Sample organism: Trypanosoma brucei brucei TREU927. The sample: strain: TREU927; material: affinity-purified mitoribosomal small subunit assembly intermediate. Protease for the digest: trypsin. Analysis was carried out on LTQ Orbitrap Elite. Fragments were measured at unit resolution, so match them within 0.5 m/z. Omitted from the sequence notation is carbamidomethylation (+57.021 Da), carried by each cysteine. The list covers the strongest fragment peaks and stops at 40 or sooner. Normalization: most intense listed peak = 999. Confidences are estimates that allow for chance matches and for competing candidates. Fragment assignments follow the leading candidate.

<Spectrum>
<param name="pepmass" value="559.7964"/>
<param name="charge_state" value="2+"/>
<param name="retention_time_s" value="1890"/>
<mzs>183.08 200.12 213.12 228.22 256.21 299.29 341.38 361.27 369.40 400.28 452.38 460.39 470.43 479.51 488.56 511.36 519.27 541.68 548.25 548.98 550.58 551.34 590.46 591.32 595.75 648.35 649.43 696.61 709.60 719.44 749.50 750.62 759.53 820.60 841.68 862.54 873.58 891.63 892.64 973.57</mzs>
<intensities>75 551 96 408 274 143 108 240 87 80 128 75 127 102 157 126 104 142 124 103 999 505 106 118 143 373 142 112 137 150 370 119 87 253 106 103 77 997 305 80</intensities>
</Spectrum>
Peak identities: 200.12 a2; 228.22 b2; 299.29 b3; 400.28 b4; 511.36 b5-H2O; 519.27 y4; 550.58 precursor-H2O(2+); 590.46 y5; 719.44 y6; 820.60 y7; 841.68 b8; 873.58 y8-H2O; 891.63 y8; 892.64 y8 isotope
Candidate: NIATEALQMK
Chance of being right: 99%
Calculated monoisotopic mass: 1117.5801 Da
Precursor mass error: -1.7 ppm
Matched intensity: 52%
Backbone bonds with an ion: 6 of 9
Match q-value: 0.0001
From protein: RNA-editing substrate-binding complex 6 protein domain-containing protein (Tb05.26K5.120, Q57ZX7)
Species: Trypanosoma brucei
Neutral mass: 1117.578 Da
Stretches of unproven order: N1-I2, L7-Q8, M9-K10